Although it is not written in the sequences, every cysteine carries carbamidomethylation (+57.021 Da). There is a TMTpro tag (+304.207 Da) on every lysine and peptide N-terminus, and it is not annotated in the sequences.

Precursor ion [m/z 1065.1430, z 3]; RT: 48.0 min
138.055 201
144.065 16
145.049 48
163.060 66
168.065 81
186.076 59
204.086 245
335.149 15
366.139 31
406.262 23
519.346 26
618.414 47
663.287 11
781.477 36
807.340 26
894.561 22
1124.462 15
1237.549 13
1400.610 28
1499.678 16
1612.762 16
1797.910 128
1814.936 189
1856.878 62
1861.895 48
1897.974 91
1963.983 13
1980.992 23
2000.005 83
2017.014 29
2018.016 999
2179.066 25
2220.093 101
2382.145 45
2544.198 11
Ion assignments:
335.15 → y2 +CR
663.29 → y5 +AQE
807.34 → y7 +GS
406.26 → b1 +T
519.35 → b2 +I
618.41 → b3 +V
781.48 → b4 +Y
894.56 → b5 +L
138.06 → oxonium HexNAc fragment
144.07 → oxonium HexNAc fragment
168.07 → oxonium HexNAc-2H2O
186.08 → oxonium HexNAc-H2O
204.09 → oxonium HexNAc
366.14 → oxonium HexHexNAc
1814.94 → Y0
2018.02 → Y1
Putative peptide: TIVYLN(+1378.48)GSAQECR 90%
Calculated mass: 3192.4074 Da | Precursor mass error: -0.1 ppm | Matched intensity: 70% | Backbone bonds with an ion: 8 of 12 | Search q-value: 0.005

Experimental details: Source species: Rattus norvegicus. The digestion used trypsin. MS/MS acquired on Q Exactive HF.